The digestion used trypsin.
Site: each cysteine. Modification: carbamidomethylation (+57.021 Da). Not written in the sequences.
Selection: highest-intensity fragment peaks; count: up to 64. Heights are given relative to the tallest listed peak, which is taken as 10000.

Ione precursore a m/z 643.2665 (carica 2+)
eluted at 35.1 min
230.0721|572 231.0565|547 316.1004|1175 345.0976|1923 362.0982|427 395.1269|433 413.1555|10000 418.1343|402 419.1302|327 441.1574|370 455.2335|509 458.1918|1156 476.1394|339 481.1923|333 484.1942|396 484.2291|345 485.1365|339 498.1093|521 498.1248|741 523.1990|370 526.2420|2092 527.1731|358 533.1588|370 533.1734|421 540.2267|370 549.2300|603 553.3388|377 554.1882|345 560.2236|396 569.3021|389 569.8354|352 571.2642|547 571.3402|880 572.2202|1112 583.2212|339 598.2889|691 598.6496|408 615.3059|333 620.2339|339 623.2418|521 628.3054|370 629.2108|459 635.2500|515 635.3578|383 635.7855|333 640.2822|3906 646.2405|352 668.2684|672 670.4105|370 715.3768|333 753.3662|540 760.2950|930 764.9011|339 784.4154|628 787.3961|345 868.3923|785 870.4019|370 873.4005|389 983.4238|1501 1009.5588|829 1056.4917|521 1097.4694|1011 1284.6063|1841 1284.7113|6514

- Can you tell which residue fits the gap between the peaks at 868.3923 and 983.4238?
  The spacing comes out at 115.0315. That corresponds to aspartate (D), residue mass 115.0269.

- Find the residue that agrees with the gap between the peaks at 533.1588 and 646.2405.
  Difference 113.0817, in line with leucine or isoleucine (L/I) (residue mass 113.0841).

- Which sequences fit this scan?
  {"GMNDDLNIPHC": 0.99}

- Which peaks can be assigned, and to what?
  316.1004,y2 +HC
413.1555,y3 +P
526.2420,y4 +I
640.2822,y5 +N
753.3662,y6 +L
868.3923,y7 +D
983.4238,y8 +D
1097.4694,y9 +N
549.2300,y9++
418.1343,b4
533.1588,b5 +D
646.2405,b6 +L
760.2950,b7 +N
540.2267,y9-H2O++
629.2108,b6-NH3
476.1394,internal MNDD

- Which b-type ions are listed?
  b4, b5, b6 and b7.